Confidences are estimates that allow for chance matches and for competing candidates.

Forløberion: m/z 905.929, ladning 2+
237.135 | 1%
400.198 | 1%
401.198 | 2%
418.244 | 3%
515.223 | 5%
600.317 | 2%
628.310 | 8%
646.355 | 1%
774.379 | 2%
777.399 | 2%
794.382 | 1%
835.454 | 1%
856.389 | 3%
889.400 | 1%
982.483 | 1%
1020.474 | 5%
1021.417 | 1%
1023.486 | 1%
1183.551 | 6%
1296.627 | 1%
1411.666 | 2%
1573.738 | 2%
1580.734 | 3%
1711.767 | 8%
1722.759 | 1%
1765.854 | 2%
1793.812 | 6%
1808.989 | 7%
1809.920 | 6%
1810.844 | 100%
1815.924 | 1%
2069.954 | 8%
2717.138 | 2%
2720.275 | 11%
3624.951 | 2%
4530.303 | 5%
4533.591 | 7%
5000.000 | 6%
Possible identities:
1. VHYDIYNEMLDAATR - 99%
PTMs: none
Elemental formula: C79H119N21O26S
Monoisotopic mass: 1809.8356 Da
Bonds covered: 9 of 14
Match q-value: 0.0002
Marked peaks:
237.135 | 1% "b2"
400.198 | 1% "b3"
401.198 | 2% "unassigned"
418.244 | 3% "y4"
515.223 | 5% "b4"
600.317 | 2% "a5"
628.310 | 8% "b5"
646.355 | 1% "y6"
774.379 | 2% "unassigned"
777.399 | 2% "y7"
794.382 | 1% "unassigned"
835.454 | 1% "unassigned"
856.389 | 3% "y14^2+"
889.400 | 1% "y8-NH3"
982.483 | 1% "unassigned"
1020.474 | 5% "y9"
1021.417 | 1% "unassigned"
1023.486 | 1% "unassigned"
1183.551 | 6% "y10"
1296.627 | 1% "y11"
1411.666 | 2% "y12"
1573.738 | 2% "unassigned"
1580.734 | 3% "unassigned"
1711.767 | 8% "y14"
1722.759 | 1% "unassigned"
1765.854 | 2% "unassigned"
1793.812 | 6% "unassigned"
1808.989 | 7% "unassigned"
1809.920 | 6% "unassigned"
1810.844 | 100% "prec"
1815.924 | 1% "unassigned"
2069.954 | 8% "unassigned"
2717.138 | 2% "unassigned"
2720.275 | 11% "unassigned"
3624.951 | 2% "unassigned"
4530.303 | 5% "unassigned"
4533.591 | 7% "unassigned"
5000.000 | 6% "unassigned"

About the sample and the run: The analysed material came from Adineta vaga. Conditions of this sample: material: whole animal soluble protein extract. The peptides result from digestion with trypsin. Spectrometer: timsTOF Pro.